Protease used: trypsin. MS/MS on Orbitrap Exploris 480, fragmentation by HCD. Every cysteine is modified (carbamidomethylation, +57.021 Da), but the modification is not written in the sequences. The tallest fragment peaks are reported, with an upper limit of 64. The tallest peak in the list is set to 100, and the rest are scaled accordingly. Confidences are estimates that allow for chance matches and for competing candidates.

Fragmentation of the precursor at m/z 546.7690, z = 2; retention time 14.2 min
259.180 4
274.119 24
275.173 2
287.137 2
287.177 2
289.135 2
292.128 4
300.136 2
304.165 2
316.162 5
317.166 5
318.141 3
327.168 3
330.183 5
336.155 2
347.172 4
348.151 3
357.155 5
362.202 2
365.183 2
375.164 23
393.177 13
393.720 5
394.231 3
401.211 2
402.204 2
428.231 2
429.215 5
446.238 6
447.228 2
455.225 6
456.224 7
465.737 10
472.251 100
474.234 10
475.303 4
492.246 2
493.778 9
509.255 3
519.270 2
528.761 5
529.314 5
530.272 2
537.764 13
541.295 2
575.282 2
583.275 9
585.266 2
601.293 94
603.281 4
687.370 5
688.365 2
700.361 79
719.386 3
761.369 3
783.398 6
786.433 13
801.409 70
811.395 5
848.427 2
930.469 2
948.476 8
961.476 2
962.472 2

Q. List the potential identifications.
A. GSFTVEPAER (near certain)

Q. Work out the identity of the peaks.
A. 304.165 y(2)+ +ER, 472.251 y(4)+ +PA, 601.293 y(5)+ +E, 700.361 y(6)+ +V, 801.409 y(7)+ +T, 401.211 y(7)++, 948.476 y(8)+ +F, 292.128 b(3)+ +GSF, 393.177 b(4)+ +T, 492.246 b(5)+ +V, 287.137 y(2)-NH3+, 455.225 y(4)-NH3+, 783.398 y(7)-H2O+, 930.469 y(8)-H2O+, 465.737 y(8)-H2O++, 509.255 y(9)-H2O++, 274.119 b(3)-H2O+, 375.164 b(4)-H2O+, 474.234 b(5)-H2O+, 603.281 b(6)-H2O+, 365.183 a(4)+, 537.764 parent-H2O++, 336.155 int SFT

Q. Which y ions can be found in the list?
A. y2, y4, y5, y6, y7 and y8.